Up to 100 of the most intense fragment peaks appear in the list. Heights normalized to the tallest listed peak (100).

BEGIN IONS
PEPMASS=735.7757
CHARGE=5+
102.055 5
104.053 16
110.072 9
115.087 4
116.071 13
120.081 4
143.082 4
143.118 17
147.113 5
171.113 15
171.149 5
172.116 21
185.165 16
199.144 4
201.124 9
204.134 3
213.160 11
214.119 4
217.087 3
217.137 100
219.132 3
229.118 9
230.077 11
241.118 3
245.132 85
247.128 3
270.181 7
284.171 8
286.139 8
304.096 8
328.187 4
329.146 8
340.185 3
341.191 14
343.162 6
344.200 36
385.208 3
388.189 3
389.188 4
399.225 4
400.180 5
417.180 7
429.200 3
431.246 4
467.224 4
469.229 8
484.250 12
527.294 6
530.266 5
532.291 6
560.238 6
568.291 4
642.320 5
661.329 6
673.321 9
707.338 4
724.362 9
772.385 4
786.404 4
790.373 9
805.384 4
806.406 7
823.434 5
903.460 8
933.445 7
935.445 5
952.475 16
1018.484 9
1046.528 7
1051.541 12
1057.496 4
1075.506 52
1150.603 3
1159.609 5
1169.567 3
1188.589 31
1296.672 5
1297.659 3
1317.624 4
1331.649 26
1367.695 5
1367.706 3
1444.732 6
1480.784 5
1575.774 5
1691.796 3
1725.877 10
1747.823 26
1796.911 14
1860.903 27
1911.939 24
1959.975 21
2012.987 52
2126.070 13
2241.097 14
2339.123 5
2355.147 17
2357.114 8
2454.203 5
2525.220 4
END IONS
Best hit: AALNNPE(me)VEVVAVNDLTDANMLAHLLQYDSVHGK
Estimated confidence: 0.85
Modifications: methylation on E7; Monoisotopic mass: 3673.8410 Da; Bonds covered: 27 of 33; Protein's organism: Bacillus subtilis; Measured neutral mass: 3673.842 Da; Stretches of unproven order: L3-N5, P6-E7, N20-M21, S30-V31
Labelled peaks:
102.055  immonium E
104.053  immonium M
110.072  immonium H
115.087  a2
143.082  b2
147.113  y1
204.134  y2
270.181  internal-VVA
328.187  internal-VEV
329.146  internal-VND
340.185  internal-PE(me)V
341.191  y3
343.162  internal-NDL
399.225  internal-EVVA
400.180  internal-AVND
467.224  y8 2+
469.229  internal-PE(me)VE
484.250  b5
527.294  y5
642.320  y6
707.338  b7-NH3
724.362  b7
805.384  y7
823.434  b8
933.445  y8
935.445  b9-NH3
952.475  b9
1046.528  y9
1051.541  b10
1150.603  b11
1159.609  y10
1169.567  y21-NH3 2+
1296.672  y11
1367.706  y12
1480.784  y13
1725.877  y15
1796.911  y16
1911.939  y17
2012.987  y18
2126.070  y19
2241.097  y20
2355.147  y21
2454.203  y22

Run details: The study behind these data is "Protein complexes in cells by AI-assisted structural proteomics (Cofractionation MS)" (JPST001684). Sample species: Bacillus subtilis subsp. subtilis str. 168. Conditions of this sample: strain: 168. Proteins were proteolysed with trypsin. What were the spectra measured on? Q Exactive.